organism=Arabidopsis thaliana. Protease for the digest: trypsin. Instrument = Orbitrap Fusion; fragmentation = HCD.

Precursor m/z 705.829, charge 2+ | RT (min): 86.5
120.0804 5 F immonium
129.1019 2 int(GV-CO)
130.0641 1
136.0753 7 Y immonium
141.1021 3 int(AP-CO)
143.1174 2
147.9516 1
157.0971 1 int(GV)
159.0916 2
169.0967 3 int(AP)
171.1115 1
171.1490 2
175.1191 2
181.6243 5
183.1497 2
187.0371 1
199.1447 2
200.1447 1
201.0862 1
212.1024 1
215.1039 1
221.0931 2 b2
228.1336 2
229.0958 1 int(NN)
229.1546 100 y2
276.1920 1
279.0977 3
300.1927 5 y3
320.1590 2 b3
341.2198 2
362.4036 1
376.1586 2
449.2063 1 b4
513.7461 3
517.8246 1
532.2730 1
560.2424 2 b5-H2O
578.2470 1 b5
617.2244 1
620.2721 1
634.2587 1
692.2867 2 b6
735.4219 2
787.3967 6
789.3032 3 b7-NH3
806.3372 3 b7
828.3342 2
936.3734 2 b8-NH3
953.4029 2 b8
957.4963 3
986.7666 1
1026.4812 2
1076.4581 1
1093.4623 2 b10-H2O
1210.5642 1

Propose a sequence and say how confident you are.
YGVEENNFGTAPL
Probability: 99%